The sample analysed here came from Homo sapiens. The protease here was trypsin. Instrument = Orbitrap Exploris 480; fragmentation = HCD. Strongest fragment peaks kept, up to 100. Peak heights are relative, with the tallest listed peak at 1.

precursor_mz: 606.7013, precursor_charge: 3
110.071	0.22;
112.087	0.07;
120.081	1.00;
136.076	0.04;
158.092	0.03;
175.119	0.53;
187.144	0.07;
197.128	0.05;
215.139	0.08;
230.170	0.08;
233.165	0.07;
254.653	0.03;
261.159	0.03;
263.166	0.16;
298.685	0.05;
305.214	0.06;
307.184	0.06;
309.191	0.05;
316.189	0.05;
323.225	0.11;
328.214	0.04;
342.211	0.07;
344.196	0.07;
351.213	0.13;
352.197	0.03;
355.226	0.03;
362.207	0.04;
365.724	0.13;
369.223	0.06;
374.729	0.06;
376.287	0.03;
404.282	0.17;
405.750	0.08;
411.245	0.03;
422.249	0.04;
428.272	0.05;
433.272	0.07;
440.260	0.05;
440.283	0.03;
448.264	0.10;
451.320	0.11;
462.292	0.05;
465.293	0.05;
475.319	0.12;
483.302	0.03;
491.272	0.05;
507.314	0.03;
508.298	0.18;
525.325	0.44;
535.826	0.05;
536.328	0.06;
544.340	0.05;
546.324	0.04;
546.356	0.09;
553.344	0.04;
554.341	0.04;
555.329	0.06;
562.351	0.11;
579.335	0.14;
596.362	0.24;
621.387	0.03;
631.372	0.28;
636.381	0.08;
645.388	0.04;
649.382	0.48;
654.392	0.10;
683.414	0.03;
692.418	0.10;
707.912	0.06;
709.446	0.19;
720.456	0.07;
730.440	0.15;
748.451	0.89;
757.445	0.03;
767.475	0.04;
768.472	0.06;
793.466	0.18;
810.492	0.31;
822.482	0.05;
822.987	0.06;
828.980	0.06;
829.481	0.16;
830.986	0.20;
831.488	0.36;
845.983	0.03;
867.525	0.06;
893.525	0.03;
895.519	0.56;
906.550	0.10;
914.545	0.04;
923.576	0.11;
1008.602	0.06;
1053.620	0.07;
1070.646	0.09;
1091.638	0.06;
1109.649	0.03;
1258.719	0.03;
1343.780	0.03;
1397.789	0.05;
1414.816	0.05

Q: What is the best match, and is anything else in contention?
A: (tmtpro)-VASSVFITLAPPRR [0.99]

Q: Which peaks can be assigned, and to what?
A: 112.087 = imm(R-NH3), 120.081 = imm(F), 158.092 = y1-NH3, 175.119 = y1, 187.144 = internal IT-CO, 197.128 = internal IT-H2O, 215.139 = internal IT, 233.165 = internal FI-CO, 254.653 = y4-NH3++, 261.159 = internal FI, 263.166 = y4++, 298.685 = y5++, 305.214 = intact tag, 344.196 = internal FIT-H2O, 351.213 = internal PPR, 355.226 = y6++, 362.207 = internal FIT, 376.287 = a1, 404.282 = b1, 405.750 = y7++, 411.245 = y3-NH3, 422.249 = internal APPR, 428.272 = y3, 462.292 = y8++, 475.319 = b2, 507.314 = y4-H2O, 508.298 = y4-NH3, 525.325 = y4, 535.826 = y9++, 536.328 = y9++ isotope, 544.340 = b3-H2O, 562.351 = b3, 579.335 = y5-NH3, 596.362 = y5, 621.387 = a4, 631.372 = b4-H2O, 649.382 = b4, 692.418 = y6-NH3, 707.912 = y13++, 709.446 = y6, 720.456 = a5, 730.440 = b5-H2O, 748.451 = b5, 793.466 = y7-NH3, 810.492 = y7, 867.525 = a6, 895.519 = b6, 906.550 = y8-NH3, 923.576 = y8, 1008.602 = b7, 1053.620 = y9-NH3, 1070.646 = y9, 1091.638 = b8-H2O, 1109.649 = b8, 1343.780 = y12, 1397.789 = y13-NH3, 1414.816 = y13

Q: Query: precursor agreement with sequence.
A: That is an error of -1.5 ppm, since the calculated m/z is 606.7022.

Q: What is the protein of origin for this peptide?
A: Filamin-binding LIM protein 1 (FBLIM1, Q8WUP2), residues 9 to 22.

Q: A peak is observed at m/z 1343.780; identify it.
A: The m/z 1343.780 peak is y12, meaning the last 12 residues (SSVFITLAPPRR), charge 1+.